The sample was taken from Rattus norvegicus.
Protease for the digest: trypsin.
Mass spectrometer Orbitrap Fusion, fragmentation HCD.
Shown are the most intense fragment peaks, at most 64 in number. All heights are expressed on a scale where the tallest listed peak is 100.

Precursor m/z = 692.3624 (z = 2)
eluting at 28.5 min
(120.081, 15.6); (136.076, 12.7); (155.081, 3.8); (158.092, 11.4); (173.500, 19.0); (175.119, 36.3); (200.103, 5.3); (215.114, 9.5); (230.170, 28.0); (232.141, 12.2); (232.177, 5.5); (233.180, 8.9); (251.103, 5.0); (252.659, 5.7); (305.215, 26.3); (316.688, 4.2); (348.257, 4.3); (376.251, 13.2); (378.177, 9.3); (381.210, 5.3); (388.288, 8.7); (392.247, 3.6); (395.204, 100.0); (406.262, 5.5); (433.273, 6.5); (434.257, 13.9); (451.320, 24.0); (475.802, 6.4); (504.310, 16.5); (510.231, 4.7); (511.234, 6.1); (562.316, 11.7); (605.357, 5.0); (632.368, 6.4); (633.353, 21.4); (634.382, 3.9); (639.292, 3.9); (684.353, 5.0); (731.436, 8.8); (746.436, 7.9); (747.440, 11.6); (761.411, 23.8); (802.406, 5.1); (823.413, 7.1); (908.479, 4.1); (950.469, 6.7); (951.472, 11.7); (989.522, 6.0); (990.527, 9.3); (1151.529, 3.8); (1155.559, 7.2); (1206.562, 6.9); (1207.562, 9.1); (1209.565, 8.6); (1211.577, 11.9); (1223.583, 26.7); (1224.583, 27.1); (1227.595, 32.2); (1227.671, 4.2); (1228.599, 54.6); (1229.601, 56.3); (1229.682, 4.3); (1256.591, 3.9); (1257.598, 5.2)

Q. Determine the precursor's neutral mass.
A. The m/z less the proton mass (1.00728), all multiplied by 2, is 1382.710 Da.

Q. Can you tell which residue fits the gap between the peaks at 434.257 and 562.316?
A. The distance between the peaks is 128.059, which fits the residue mass of glutamine (Q), 128.059.

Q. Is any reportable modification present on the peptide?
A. Yes - a TMTpro tag on the N-terminus.

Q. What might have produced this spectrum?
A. (+304.21)-EQALQDYGR
Reliability: 0.99
Close rivals: -

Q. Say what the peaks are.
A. 175.119 [y1], 232.141 [y2], 395.204 [y3], 510.231 [y4], 950.469 [y8], 434.257 [b1], 562.316 [b2], 633.353 [b3], 746.436 [b4], 989.522 [b6], 158.092 [y1-NH3], 215.114 [y2-NH3], 378.177 [y3-NH3], 406.262 [a1], 605.357 [a3], 136.076 [Y immonium], 305.215 [cleaved tag]

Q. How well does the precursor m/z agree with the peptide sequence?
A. By calculation the m/z is 692.3630, which means an error of -0.9 ppm.